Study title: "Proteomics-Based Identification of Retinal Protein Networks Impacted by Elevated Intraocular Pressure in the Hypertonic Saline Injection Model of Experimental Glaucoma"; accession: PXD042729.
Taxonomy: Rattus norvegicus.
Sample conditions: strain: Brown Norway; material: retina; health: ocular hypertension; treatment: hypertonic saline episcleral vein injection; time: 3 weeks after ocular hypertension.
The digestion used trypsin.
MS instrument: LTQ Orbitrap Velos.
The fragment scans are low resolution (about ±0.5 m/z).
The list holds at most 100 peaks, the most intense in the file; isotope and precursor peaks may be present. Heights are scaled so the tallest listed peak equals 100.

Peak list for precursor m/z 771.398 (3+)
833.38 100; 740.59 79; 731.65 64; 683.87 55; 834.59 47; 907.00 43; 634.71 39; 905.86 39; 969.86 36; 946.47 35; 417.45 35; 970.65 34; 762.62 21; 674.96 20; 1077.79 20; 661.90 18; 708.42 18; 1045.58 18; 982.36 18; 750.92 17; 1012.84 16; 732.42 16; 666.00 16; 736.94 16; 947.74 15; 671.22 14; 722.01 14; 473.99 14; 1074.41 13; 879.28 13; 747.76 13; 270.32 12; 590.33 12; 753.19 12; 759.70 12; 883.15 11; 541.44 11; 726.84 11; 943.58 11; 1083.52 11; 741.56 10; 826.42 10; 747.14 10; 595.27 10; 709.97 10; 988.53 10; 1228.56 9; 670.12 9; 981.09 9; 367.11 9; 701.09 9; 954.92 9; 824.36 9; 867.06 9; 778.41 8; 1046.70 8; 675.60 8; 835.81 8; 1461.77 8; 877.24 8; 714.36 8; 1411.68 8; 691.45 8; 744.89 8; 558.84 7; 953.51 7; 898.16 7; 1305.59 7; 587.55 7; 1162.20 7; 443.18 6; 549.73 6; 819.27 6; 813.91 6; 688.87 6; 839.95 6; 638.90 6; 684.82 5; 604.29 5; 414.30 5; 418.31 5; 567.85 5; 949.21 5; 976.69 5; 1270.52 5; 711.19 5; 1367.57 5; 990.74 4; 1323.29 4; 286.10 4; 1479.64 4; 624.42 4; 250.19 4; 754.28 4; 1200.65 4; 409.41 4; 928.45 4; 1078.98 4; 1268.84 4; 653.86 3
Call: ASN[+0.9840]TGAGDRFSSDVLPTLLVYK
Probability: 80%
Neutral mass: 2311.172 Da
Annotated peaks: y_7 at 833.38; b_15 2+ at 740.59; b_14 2+ at 683.87; b_13 2+ at 634.71; y_16 2+ at 905.86; y_18 2+ at 969.86; y_8 at 946.47; y_7 2+ at 417.45; y_20 2+ at 1077.79; y_9 at 1045.58; y_8 2+ at 473.99; b_21-H2O 2+ at 1074.41; y_21 3+ at 747.76; b_19-H2O 2+ at 943.58; b_21 2+ at 1083.52; y_9 M+1 at 1046.70; y_14 2+ at 819.27; b_15 at 1479.64; y_11 2+ at 624.42; y_8-H2O at 928.45